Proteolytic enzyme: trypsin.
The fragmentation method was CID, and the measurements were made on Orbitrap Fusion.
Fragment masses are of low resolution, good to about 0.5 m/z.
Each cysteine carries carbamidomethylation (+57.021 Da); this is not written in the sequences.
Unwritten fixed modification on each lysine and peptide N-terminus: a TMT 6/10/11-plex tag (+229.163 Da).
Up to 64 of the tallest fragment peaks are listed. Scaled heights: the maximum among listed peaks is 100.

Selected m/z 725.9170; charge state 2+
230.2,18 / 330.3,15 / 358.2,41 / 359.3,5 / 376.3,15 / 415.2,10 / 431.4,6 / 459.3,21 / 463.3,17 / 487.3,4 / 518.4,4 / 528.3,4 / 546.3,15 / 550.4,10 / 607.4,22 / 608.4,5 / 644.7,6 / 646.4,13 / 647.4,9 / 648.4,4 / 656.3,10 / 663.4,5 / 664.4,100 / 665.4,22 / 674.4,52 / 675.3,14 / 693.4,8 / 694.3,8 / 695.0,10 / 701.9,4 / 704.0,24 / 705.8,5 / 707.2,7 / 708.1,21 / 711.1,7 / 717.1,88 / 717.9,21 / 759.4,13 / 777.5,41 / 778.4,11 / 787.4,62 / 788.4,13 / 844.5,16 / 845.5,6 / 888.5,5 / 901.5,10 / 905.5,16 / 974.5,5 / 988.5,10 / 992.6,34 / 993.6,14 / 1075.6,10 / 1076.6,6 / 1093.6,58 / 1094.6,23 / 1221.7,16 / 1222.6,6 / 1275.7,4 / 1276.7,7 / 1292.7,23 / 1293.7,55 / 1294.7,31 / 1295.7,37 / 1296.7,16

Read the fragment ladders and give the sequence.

Precursor (2+) at m/z 725.9170: neutral mass 1449.819 Da.

y series, reading in from the C-terminus, initial value water plus a proton (19.018):
y1 376.3: +357.3 = K(+229.16)
y2 463.3: +87.0 = S
y3 550.4: +87.1 = S
y4 607.4: +57.0 = G
y5 664.4: +57.0 = G
y6 777.5: +113.1 = L/I
y7 905.5: +128.0 = Q
y8 992.6: +87.1 = S
y9 1093.6: +101.0 = T
From the final y ion to the whole peptide (MH+): 357.2 = Q with the terminal +229.16

b series, read from the N-terminus, beginning at a proton (1.007):
b1 358.2: +357.2 = Q with the terminal +229.16
b2 459.3: +101.1 = T
b3 546.3: +87.0 = S
b4 674.4: +128.1 = Q
b5 787.4: +113.0 = L/I
b6 844.5: +57.1 = G
b7 901.5: +57.0 = G
b8 988.5: +87.0 = S
b9 1075.6: +87.1 = S
Taking water and the last b ion from MH+ leaves 357.2 = K(+229.16)

matched_peptide = QTSQIGGSSK; calculated_mass = 1449.819 Da. The ladders do not distinguish L from I.

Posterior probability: 0.99
Peak labels: {"y5": 664.4, "p-H2O(2+)": 717.1, "b5": 787.4, "y9": 1093.6, "b4": 674.4, "b1": 358.2, "y6": 777.5, "y8": 992.6, "y9+i": 1094.6, "y4": 607.4, "y5+i": 665.4, "b2": 459.3, "y2": 463.3, "b6": 844.5, "y7": 905.5, "y1": 376.3, "b3": 546.3, "a1": 330.3, "y8+i": 993.6, "b4+i": 675.3, "a4 or y5-H2O": 646.4, "b5+i": 788.4, "y6-H2O or a5": 759.4, "y6+i": 778.4, "b9": 1075.6, "b4-H2O": 656.3, "b8": 988.5, "y3": 550.4, "b7": 901.5, "a2": 431.4, "b6+i": 845.5, "y7-NH3": 888.5, "y8-H2O": 974.5, "y4+i": 608.4, "b3-H2O": 528.3, "a3": 518.4}